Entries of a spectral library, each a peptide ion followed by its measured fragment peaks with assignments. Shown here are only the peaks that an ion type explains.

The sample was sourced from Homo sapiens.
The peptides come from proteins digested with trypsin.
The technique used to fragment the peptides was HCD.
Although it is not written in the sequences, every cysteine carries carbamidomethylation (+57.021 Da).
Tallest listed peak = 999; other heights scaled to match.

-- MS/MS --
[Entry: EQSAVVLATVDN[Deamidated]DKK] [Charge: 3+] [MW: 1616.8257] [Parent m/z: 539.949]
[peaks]
(129.102 830) [y1-H2O]
(147.113 253) [y1]
(159.077 187) [SA internal]
(185.165 212) [VL-CO internal]
(213.160 240) [VL internal]
(240.098 650) [b2-H2O]
(244.129 185) [y4-H2O(2+)]
(258.109 200) [b2]
(258.145 623) [SAV internal]
(275.208 613) [y2]
(327.130 287) [b3-H2O]
(357.214 276) [SAVV internal]
(390.233 294) [y3]
(398.167 524) [b4-H2O]
(497.236 386) [b5-H2O]
(505.260 247) [y4]
(515.246 390) [b5]
(620.288 669) [y5]
(719.357 487) [y6]
(820.405 999) [y7]
(891.441 949) [y8]
(1004.526 614) [y9]
Reliability: 99%